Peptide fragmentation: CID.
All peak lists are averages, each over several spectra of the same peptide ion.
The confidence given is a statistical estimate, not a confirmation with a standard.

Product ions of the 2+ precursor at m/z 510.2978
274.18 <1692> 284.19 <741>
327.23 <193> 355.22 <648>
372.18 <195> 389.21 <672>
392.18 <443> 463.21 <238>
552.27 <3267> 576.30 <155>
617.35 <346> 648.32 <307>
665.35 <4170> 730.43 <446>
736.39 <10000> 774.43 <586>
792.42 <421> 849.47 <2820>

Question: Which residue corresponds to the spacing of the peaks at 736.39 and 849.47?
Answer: With a residue mass of 113.08, leucine or isoleucine (L/I) matches the gap of 113.08.

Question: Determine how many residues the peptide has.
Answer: Residues: 9.

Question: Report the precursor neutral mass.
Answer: A neutral mass of 1018.581 Da follows from (m/z − 1.00728) × 2.

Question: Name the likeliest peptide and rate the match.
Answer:
* GLIAIYDVR - 99%

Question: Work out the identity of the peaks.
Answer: 736.39 y6, 665.35 y5, 552.27 y4, 849.47 y7, 274.18 y2, 284.19 b3, 389.21 y3, 392.18 internal IYD, 648.32 y5-NH3, 463.21 internal AIYD, 372.18 y3-NH3

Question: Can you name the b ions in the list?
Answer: b3.

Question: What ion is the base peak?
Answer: m/z 736.39 is identified as y6, representing the last 6 residues (AIYDVR), charge 1+.

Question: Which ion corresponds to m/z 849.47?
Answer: Assignment for m/z 849.47: y7, i.e. the last 7 residues (IAIYDVR), charge 1+.

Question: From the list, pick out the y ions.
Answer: y2, y3, y4, y5, y6 and y7.